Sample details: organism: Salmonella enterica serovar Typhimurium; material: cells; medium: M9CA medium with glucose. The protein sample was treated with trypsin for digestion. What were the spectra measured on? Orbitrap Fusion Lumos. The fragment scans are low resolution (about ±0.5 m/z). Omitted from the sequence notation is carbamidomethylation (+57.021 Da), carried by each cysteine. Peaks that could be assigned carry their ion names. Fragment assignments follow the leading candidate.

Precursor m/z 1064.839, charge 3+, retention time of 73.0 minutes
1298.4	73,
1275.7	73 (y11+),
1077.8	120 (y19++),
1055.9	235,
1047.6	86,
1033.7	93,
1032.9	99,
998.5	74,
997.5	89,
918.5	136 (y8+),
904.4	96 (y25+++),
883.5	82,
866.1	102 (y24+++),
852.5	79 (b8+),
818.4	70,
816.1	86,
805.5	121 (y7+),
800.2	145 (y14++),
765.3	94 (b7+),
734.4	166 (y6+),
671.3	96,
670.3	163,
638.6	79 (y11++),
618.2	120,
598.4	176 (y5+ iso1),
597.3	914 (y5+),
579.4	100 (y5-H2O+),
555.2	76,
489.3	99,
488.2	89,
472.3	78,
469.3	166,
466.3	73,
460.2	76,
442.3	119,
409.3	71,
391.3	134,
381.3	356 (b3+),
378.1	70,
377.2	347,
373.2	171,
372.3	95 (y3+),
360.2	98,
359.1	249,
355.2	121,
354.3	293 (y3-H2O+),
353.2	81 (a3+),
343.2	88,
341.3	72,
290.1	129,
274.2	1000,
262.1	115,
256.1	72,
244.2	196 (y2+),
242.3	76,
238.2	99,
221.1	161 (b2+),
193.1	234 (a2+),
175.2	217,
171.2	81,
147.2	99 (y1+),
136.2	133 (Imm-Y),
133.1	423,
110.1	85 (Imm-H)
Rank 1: GYCTDPASGELDVNNPLIQNDLAHPQQPK selected as M+1
Probability: 90%
Mods: only the fixed ones; Chemical formula: C136H211N39O48S; Calculated mass: 3190.4989 Da; Share of listed intensity explained: 42%; Bonds covered: 16 of 28